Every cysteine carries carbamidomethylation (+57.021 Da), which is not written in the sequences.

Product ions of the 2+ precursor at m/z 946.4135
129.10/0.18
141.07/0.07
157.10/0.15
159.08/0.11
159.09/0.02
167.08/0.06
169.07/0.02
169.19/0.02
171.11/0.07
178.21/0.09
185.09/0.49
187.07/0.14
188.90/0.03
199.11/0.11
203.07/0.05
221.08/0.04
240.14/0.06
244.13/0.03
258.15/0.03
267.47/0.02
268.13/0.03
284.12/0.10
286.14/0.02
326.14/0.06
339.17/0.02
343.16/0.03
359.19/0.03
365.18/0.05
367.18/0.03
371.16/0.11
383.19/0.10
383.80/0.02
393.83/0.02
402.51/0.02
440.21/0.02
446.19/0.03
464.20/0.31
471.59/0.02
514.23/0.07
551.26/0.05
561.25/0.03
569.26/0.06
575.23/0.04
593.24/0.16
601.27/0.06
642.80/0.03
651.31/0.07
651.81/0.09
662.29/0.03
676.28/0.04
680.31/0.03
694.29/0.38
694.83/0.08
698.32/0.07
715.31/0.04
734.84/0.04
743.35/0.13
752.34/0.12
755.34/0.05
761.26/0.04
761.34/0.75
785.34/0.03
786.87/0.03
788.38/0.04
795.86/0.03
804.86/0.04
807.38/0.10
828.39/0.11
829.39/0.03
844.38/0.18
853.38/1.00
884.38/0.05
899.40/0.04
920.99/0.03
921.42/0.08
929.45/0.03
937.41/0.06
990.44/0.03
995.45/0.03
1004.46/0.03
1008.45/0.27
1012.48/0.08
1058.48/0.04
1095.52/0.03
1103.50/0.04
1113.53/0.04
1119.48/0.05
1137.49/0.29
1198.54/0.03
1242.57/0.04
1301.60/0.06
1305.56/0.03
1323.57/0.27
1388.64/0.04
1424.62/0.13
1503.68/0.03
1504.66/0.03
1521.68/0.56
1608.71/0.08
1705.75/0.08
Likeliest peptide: GEPSPTWESNITEKDSD (0.99)
Modifications: none | Calculated mass: 1890.8119 Da | Explained intensity: 78% | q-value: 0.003 | Species: Homo sapiens | Precursor neutral mass: 1890.812 Da | Specificity: one end was not made by the enzyme | Order not fixed by the main ion series: G1-E2, K14-D15, S16-D17
Ion assignments:
ion	m/z
y2	221.08
y4	464.20
y5	593.24
y6	694.29
y7	807.38
y8	921.42
y9	1008.45
y10	1137.49
y11	1323.57
y11^2	662.29
y12	1424.62
y13	1521.68
y13^2	761.34
y14	1608.71
y14^2	804.86
y15	1705.75
y15^2	853.38
b2	187.07
b3	284.12
b4	371.16
b6	569.26
b7	755.34
b8	884.38
b11	1198.54
y2-H2O	203.07
y4-H2O	446.19
y5-H2O	575.23
y6-H2O	676.28
y9-H2O	990.44
y10-H2O	1119.48
y11-H2O	1305.56
y13-NH3	1504.66
y13-H2O^2	752.34
y14-H2O^2	795.86
y15-H2O^2	844.38
a2	159.08
a4	343.16
precursor-H2O^2	937.41
internal PS-CO	157.10
internal PS-H2O	167.08
internal PT-CO	171.11
internal PS	185.09
internal PT	199.11
internal EK-H2O	240.14
internal KD	244.13
internal EK	258.15
internal SPT-H2O	268.13
internal SPT	286.14
internal TEK	359.19
internal PSPT	383.19
internal PTWE	514.23
internal PTWES	601.27
internal PSPTWE	698.32
internal PTWESN	715.31
W immonium	159.09

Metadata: Sample from Homo sapiens. Recorded for this sample: material: cells; genotype: overexpression of Flag-tagged SETD5 and OGT; treatment: Thiamet-G (OGA inhibitor); extract: anti-FLAG immunoprecipitation, SETD5 gel band in-gel tryptic digest. Cleavage enzyme: trypsin. The fragmentation method was HCD, and the measurements were made on Orbitrap Fusion Lumos.